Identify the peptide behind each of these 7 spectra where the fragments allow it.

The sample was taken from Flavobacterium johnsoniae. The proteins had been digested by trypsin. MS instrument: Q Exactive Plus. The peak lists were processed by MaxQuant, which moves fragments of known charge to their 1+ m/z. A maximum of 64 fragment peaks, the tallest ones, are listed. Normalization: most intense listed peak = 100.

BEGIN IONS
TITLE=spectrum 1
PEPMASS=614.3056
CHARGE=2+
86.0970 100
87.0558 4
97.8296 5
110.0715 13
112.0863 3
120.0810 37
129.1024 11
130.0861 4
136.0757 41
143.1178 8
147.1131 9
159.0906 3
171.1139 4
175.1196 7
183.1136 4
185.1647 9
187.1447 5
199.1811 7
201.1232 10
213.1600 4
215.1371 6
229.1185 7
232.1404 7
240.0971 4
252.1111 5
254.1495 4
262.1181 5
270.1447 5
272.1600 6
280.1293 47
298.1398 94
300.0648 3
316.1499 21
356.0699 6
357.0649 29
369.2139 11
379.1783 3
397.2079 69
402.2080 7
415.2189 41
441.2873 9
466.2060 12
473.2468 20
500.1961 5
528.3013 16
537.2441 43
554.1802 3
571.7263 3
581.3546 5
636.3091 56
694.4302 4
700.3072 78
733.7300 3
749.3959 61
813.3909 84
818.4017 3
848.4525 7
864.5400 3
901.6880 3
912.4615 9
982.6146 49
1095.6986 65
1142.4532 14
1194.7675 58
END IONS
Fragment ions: immonium L/I = 86.0970 | b3-18 = 298.1398 | y7 = 813.3909 | y6 = 700.3072 | b4-18 = 397.2079 | y7-64 = 749.3959 | y6-64 = 636.3091 | y5 = 537.2441 | b4 = 415.2189 | immonium Y = 136.0757 | b3 = 316.1499 | y5-64 = 473.2468 | b5 = 528.3013 | y4 = 466.2060 | a2 = 201.1232 | internal VL-28 = 185.1647 | y8 = 912.4615 | y1 = 175.1196 | y2 = 232.1404 | b2 = 229.1185 | y4-64 = 402.2080 | internal VL = 213.1600 | immonium R-17 = 112.0863 | y3 = 379.1783
Candidate peptides:
- [Formyl]-LSSVLYASM[Oxidation]GR, 80%
- LSS[Formyl]VLYASM[Oxidation]GR, 5%

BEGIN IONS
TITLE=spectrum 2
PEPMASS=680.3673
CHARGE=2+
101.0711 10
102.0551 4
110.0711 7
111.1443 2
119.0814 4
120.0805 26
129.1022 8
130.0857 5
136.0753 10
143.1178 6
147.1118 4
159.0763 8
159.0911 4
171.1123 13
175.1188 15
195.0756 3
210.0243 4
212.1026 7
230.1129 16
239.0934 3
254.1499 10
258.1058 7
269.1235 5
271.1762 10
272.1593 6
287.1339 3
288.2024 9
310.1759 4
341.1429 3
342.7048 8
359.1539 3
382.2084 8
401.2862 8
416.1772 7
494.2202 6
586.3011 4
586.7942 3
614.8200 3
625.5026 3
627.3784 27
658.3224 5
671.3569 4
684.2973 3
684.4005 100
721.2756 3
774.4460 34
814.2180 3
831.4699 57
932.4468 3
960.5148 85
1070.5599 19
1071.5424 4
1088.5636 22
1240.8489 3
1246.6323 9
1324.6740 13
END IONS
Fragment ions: y5 = 684.4005 | y7 = 960.5148 | y6 = 831.4699 | immonium F = 120.0805 | y8 = 1088.5636 | y8-18 = 1070.5599 | internal TQ = 230.1129 | y1 = 175.1188 | b2 = 171.1123 | y2-17 = 271.1762 | immonium Q = 101.0711 | b3-18 = 254.1499 | y10 = 1246.6323 | y2 = 288.2024 | y3 = 401.2862 | y5(2+) = 342.7048 | internal GT = 159.0763 | b4-18 = 382.2084 | internal QE = 258.1058 | internal GTQE = 416.1772 | internal TQ-18 = 212.1026 | b3 = 272.1593 | a2 = 143.1178 | internal GTQ-18 = 269.1235 | b6-18 = 658.3224 | precursor-18(2+) = 671.3569 | y8-17 = 1071.5424 | y9-18(2+) = 586.3011 | immonium E = 102.0551 | internal GTQ = 287.1339 | y10-18(2+) = 614.8200 | internal TQE = 359.1539 | internal TQE-18 = 341.1429 | y9-17(2+) = 586.7942
Candidate peptides:
- LGTQEFPE[Carbamidomethyl]ILR, 75%
- something else, 25%

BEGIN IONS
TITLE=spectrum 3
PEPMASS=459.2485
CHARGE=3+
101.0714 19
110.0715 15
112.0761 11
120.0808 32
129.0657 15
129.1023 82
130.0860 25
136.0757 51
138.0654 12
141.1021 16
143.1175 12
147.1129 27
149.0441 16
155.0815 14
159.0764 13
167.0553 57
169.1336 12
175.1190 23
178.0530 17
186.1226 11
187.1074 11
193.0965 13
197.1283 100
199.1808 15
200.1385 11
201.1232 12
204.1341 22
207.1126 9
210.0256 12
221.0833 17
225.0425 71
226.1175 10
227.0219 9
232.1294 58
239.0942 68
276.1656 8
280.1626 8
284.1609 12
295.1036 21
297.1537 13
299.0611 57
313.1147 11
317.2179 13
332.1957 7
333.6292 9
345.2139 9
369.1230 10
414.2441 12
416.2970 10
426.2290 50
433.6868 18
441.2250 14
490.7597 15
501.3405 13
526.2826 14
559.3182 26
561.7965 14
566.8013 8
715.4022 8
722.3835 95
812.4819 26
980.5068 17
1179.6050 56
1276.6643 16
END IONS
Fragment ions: b2 = 197.1283 | y11 = 1179.6050 | immonium Y = 136.0757 | y1 = 175.1190 | y8 = 980.5068 | y12 = 1276.6643 | y8(2+) = 490.7597 | y9(2+) = 526.2826 | y10(2+) = 561.7965 | internal PGAA = 297.1537 | a2 = 169.1336 | y3-17(2+) = 200.1385 | y3 = 416.2970 | internal PGA = 226.1175
Candidate peptides:
- VPGAAGGTYE[Carbamidomethyl]IKR, 70%
- something else, 30%

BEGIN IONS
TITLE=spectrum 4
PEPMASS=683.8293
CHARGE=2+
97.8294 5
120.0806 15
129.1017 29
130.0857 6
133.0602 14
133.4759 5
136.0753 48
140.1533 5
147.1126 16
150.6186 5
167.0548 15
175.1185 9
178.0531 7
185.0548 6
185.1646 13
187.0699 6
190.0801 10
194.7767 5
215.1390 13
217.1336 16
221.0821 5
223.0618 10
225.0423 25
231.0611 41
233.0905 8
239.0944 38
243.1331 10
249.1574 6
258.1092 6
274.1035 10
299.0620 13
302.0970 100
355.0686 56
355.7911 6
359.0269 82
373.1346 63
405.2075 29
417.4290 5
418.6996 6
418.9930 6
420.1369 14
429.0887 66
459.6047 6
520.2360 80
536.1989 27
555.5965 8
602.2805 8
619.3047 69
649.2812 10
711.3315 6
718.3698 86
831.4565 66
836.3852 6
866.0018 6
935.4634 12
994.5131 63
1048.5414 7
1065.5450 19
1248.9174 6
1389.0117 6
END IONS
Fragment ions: b3 = 302.0970 | y7 = 718.3698 | y5 = 520.2360 | y6 = 619.3047 | y8 = 831.4565 | y9 = 994.5131 | b4 = 373.1346 | immonium Y = 136.0753 | b2 = 231.0611 | y1-18 = 129.1017 | y4 = 405.2075 | b5 = 536.1989 | y10 = 1065.5450 | y1 = 147.1126 | a3 = 274.1035 | b6 = 649.2812 | y6-17 = 602.2805 | y10-17 = 1048.5414 | internal DA = 187.0699 | internal DAA = 258.1092 | y1-17 = 130.0857
Candidate peptides:
- DDAAYIVVN[Deamidated]GSNK, 98%
Share of listed intensity explained: 59%
From protein: 40-residue YVTN family beta-propeller repeat-containing protein (SAMN05444388_10373, A0A1M5KH69)

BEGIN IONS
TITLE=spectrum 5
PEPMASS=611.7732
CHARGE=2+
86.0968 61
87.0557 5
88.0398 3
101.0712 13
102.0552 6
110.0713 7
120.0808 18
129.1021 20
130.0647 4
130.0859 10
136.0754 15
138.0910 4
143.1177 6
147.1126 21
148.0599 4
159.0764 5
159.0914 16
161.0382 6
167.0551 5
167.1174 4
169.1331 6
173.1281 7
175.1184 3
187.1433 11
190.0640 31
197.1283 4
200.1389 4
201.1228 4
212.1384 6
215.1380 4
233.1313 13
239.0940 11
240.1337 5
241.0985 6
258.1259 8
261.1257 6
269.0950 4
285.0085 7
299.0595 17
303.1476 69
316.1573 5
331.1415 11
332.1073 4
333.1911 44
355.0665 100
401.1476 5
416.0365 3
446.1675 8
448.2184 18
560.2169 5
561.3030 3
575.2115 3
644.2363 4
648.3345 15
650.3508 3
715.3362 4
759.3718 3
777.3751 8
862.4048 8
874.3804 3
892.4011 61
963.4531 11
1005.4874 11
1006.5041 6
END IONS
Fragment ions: a2 = 303.1476 | immonium L/I = 86.0968 | y7 = 892.4011 | y2 = 333.1911 | a1 = 190.0640 | y1 = 147.1126 | y1-18 = 129.1021 | y3 = 448.2184 | immonium W = 159.0914 | y5 = 648.3345 | b2 = 331.1415 | y8 = 1005.4874 | y1-17 = 130.0859 | y6 = 777.3751 | b3 = 446.1675 | internal SI-28 = 173.1281 | immonium E = 102.0552 | y5-17(2+) = 316.1573 | internal SI = 201.1228 | internal DES = 332.1073 | b5-18 = 644.2363 | y6-18 = 759.3718 | immonium D = 88.0398 | y4 = 561.3030 | b4 = 575.2115
Candidate peptides:
- [Carbamidomethyl]-C[Carbamidomethyl]LDESIDWK, 75%
- something else, 25%

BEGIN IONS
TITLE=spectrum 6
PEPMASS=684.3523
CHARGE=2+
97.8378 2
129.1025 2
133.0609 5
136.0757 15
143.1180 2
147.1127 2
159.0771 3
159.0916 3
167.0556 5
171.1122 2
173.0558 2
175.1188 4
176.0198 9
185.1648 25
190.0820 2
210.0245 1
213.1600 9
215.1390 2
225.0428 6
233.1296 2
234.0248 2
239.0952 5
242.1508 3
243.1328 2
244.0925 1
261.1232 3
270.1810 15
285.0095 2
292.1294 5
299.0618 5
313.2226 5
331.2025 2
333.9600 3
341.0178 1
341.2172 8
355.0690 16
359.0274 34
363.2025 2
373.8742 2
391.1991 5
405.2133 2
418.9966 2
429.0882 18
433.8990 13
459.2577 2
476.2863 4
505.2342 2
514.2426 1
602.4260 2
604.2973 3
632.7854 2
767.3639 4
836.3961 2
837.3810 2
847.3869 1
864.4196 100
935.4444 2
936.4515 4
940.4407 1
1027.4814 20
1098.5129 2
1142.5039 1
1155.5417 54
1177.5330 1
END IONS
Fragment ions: y7 = 864.4196 | y10 = 1155.5417 | a2 = 185.1648 | y8 = 1027.4814 | immonium Y = 136.0757 | b3 = 270.1810 | b2 = 213.1600 | b4 = 341.2172 | a4 = 313.2226 | internal GAY = 292.1294 | y6 = 767.3639 | y1 = 175.1188 | internal IGA = 242.1508 | y5 = 604.2973 | internal YP = 261.1232 | internal AS = 159.0771 | internal IGAY = 405.2133 | y9 = 1098.5129 | internal IG = 171.1122 | internal YP-28 = 233.1296 | y4 = 505.2342 | internal IG-28 = 143.1180 | y8(2+) = 514.2426 | y7-17 = 847.3869 | internal D[Carbamidomethyl]A = 244.0925
Candidate peptides:
- VIGAYPYVD[Carbamidomethyl]ASR, 70%
- something else, 30%

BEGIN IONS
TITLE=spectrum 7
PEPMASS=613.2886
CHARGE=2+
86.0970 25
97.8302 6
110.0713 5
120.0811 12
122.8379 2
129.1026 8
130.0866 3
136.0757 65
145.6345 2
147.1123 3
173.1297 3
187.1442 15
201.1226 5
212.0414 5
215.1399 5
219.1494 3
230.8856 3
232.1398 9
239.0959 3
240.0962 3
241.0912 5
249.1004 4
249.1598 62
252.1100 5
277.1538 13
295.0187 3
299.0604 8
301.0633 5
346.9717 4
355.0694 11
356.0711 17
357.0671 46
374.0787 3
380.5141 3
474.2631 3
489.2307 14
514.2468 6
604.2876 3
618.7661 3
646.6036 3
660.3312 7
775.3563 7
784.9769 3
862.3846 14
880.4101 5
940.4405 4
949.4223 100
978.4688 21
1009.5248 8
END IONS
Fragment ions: y8 = 949.4223 | immonium Y = 136.0757 | a2 = 249.1598 | immonium L/I = 86.0970 | y7 = 862.3846 | b2 = 277.1538 | y2 = 232.1398 | y5 = 660.3312 | y6 = 775.3563 | internal LS = 201.1226 | y4 = 474.2631 | internal LS-28 = 173.1297 | precursor-18(2+) = 604.2876
Candidate peptides:
- YLSSDE[Carbamidomethyl]LEGR, 65%
- YLSSDELE[Carbamidomethyl]GR, 5%
- something else, 30%